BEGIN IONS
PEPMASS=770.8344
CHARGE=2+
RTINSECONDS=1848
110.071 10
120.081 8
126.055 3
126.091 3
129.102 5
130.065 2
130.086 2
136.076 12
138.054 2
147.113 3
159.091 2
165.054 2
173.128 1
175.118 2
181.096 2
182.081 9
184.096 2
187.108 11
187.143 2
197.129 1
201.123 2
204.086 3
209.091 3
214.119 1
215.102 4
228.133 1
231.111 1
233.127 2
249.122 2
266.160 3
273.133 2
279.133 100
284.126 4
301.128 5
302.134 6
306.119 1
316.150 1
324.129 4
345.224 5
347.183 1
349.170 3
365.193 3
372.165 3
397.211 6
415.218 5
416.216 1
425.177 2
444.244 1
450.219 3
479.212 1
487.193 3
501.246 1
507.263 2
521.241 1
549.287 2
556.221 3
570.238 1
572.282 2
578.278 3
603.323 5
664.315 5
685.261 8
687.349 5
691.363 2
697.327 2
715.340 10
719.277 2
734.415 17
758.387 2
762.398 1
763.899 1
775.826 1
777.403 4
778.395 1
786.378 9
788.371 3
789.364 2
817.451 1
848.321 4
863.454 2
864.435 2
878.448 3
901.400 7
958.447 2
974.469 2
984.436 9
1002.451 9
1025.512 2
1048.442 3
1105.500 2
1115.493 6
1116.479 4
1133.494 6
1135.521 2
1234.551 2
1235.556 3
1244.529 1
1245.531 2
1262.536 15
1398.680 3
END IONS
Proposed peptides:
1. DVSIYHADTMEPY | 0.99
PTMs: none
Chemical formula: C68H97N15O24S
Theoretical neutral mass: 1539.6552 Da
Backbone bonds with an ion: 11 of 12
Protein match: Larval serum protein 1 beta chain (Lsp1beta, P11996)
Taxon: Drosophila melanogaster
Specificity: one end was not made by the enzyme
Peak annotations: 110.071 imm H, 136.076 imm Y, 173.128 int. SI-CO, 182.081 y1, 187.108 a2, 201.123 int. SI, 215.102 b2, 273.133 int. YH-CO, 279.133 y2, 284.126 b3-H2O, 301.128 int. YH, 302.134 b3, 324.129 int. HAD, 349.170 b6-H2O++, 372.165 int. YHA, 397.211 b4-H2O, 415.218 b4, 425.177 int. HADT, 487.193 int. YHAD, 501.246 int. SIYH, 578.278 b5, 687.349 a6, 697.327 b6-H2O, 715.340 b6, 758.387 a7, 786.378 b7, 901.400 b8, 984.436 b9-H2O, 1002.451 b9, 1105.500 a10, 1133.494 b10, 1244.529 b11-H2O, 1262.536 b11

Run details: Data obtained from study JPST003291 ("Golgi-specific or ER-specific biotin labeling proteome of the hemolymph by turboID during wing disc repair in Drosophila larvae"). The sample was prepared from Drosophila melanogaster. Experimental condition: material: larval hemolymph; genotype: fat body Mgat2-V5-TurboID (Golgi-targeted); treatment: wing disc ablation. Protease used: trypsin. Peptides were fragmented with HCD and the spectra were recorded on Q Exactive.